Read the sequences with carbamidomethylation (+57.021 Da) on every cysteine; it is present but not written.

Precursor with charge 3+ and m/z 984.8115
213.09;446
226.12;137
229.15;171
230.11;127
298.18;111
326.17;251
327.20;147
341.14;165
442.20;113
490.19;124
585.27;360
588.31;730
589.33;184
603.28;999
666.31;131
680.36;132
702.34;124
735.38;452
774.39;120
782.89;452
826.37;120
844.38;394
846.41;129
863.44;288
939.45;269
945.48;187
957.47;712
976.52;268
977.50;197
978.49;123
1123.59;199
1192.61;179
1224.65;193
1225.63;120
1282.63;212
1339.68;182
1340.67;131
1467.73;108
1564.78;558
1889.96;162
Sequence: [+43.0058]-M[+15.9949]GNFSIPSGIPDLPQDTFIQFPGWTK
Certainty: fairly confident, 90%
Competing matches: none in contention
PTMs: carbamylation on the N-terminus and oxidation on M1
Calculated monoisotopic mass: 2951.4164 Da
Share of listed intensity explained: 46%
From protein: Beta-galactosidase (GLB1, P16278)
Order not fixed by the main ion series: M1-I10, P11-L13, P22-K26
Ion assignments:
mz,ion
298.18,internal-SIP
326.17,internal-IPD
341.14,internal-PQD
442.20,internal-PQDT
588.31,y5
666.31,internal-PDLPQD
735.38,y6
782.89,y13^2+
846.41,y7-17
863.44,y7
945.48,y16^2+
976.52,y8
1123.59,y9
1224.65,y10
1339.68,y11
1467.73,y12
1564.78,y13
1889.96,y16

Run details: The sample originates from Homo sapiens. Recorded for this sample: material: lung tissue; clinical group: lung adenocarcinoma tumor; method: nanoLC-MS/MS, Q Exactive Plus, data-dependent, label-free. Fragmentation mode: HCD.